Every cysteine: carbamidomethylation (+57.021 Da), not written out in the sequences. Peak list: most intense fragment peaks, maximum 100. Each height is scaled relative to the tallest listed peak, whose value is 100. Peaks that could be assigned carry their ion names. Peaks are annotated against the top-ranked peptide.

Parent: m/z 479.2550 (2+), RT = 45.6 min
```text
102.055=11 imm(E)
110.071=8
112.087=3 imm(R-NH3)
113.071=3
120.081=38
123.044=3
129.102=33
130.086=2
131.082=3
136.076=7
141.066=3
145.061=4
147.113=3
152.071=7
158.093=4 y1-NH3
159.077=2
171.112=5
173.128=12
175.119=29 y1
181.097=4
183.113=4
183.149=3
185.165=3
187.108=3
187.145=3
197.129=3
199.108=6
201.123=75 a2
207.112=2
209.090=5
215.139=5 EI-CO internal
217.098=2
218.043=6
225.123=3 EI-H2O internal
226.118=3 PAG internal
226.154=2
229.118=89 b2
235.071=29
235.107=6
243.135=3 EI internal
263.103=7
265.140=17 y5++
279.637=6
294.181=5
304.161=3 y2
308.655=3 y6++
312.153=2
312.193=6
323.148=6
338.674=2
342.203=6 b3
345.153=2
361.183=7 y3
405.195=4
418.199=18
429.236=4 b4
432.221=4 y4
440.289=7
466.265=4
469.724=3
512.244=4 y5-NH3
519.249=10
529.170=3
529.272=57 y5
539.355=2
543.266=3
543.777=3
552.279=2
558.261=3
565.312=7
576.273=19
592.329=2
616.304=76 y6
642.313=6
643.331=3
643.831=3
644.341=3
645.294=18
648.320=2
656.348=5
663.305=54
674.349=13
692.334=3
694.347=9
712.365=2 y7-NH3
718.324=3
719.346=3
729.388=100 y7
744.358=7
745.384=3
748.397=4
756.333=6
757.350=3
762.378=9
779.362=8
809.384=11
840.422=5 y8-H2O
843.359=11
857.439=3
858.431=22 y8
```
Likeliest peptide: VEISPAGER (99%)
Mods: none
Theoretical neutral mass: 956.4927 Da
Explained intensity: 50%
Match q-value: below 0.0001

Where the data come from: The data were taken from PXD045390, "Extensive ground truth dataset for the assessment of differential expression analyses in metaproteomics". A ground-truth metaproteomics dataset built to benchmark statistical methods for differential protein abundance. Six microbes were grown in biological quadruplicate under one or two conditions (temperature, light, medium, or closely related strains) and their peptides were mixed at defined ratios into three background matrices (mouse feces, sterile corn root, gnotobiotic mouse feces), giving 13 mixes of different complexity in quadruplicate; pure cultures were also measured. Peptides were produced with trypsin as the protease. Instrument: Orbitrap Exploris 480, HCD.